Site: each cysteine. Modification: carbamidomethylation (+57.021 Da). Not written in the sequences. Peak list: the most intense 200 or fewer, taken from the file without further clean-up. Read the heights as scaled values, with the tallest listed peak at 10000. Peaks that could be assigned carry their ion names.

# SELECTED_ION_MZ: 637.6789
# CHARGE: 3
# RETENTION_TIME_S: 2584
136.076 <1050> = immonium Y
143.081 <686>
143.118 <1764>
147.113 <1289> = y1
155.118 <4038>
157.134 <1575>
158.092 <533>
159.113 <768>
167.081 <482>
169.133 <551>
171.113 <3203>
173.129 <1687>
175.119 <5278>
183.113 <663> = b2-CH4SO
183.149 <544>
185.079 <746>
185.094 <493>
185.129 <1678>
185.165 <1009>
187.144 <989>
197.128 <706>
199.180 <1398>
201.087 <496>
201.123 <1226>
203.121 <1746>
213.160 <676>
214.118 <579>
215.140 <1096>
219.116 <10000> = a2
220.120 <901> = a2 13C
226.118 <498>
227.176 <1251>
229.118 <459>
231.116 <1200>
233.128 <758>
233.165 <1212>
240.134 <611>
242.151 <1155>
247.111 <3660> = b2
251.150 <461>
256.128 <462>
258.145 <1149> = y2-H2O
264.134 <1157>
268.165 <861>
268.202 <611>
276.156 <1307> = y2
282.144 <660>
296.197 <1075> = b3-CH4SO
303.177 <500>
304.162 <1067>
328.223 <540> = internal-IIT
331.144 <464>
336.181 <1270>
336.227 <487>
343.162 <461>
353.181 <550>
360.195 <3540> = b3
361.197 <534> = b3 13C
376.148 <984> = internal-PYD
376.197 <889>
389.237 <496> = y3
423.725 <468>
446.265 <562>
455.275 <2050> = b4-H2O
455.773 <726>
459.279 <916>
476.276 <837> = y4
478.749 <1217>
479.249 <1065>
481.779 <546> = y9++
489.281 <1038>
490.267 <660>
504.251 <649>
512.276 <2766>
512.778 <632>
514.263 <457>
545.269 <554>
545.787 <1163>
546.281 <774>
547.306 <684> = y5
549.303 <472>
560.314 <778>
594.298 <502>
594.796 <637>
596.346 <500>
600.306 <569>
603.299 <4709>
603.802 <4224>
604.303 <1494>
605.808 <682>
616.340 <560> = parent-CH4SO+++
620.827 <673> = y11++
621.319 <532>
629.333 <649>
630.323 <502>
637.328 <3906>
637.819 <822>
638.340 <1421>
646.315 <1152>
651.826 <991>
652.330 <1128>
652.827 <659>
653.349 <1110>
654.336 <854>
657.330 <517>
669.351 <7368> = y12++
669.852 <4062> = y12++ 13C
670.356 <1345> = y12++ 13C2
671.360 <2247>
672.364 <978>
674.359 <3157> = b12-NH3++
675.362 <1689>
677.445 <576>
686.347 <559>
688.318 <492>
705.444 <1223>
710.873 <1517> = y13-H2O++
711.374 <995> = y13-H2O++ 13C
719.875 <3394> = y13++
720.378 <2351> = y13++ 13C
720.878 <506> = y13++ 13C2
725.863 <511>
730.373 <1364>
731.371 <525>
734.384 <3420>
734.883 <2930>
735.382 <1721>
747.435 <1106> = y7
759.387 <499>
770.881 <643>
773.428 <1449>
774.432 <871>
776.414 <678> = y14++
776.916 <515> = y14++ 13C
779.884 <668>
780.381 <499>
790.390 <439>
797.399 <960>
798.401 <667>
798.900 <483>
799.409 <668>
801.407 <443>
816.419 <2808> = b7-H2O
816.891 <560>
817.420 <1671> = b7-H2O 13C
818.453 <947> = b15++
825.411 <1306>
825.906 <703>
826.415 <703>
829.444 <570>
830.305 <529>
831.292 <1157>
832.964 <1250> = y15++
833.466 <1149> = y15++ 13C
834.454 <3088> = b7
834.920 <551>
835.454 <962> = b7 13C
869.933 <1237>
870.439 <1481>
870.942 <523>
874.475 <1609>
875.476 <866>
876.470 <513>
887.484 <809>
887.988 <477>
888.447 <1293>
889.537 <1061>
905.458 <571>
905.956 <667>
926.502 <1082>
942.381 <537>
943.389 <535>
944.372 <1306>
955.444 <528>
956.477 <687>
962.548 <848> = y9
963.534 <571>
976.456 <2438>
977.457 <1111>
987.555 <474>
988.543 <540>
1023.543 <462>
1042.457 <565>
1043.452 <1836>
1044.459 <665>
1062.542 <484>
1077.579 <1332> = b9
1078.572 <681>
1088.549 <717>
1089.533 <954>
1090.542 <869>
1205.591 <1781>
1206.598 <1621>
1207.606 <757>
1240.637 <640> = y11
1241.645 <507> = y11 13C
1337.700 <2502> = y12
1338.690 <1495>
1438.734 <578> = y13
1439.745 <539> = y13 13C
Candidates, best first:
1. M[+15.9949]VIITPYDKSSLASIEK (99%)
Modifications: oxidation on M1
Calculated mass: 1910.0071 Da
Precursor error: +4.1 ppm
Protein's organism: Frankia alni
Measured neutral mass: 1910.015 Da
Stretches of unproven order: M1-V2, S11-L12

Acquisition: The sample was obtained from Frankia alni ACN14a. Conditions of this sample: strain: ACN14a. Proteins were proteolysed with trypsin. Measured on Q Exactive.